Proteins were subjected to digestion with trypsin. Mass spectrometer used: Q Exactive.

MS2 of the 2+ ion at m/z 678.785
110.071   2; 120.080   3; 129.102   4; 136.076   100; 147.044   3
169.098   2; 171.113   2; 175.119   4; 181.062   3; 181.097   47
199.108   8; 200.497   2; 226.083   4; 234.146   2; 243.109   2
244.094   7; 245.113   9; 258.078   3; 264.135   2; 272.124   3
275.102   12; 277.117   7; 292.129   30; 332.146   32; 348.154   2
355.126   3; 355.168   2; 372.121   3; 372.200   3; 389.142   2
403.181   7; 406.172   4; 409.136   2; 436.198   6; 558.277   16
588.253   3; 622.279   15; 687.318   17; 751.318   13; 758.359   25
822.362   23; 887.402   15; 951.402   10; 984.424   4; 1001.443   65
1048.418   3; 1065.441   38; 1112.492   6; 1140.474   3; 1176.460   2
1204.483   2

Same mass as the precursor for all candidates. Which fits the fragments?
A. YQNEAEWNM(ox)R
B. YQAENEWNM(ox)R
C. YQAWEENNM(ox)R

Chosen: A (YQNEAEWNM(ox)R). Matched b and y ions stand at 9 for A, 6 for B and 4 for C.

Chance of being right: 0.99
Fragment assignments:
mz,ion
136.076,Y immonium
175.119,y1
226.083,int(NE-H2O)
243.109,int(QN)
244.094,int(NE)
264.135,a2
275.102,b2-NH3
292.129,b2
372.200,y3-CH4SO
389.142,b3-NH3
406.172,b3
436.198,y3
558.277,y4-CH4SO
622.279,y4
687.318,y5-CH4SO
751.318,y5
758.359,y6-CH4SO
822.362,y6
887.402,y7-CH4SO
951.402,y7
1001.443,y8-CH4SO
1048.418,y8-NH3
1065.441,y8
1176.460,y9-NH3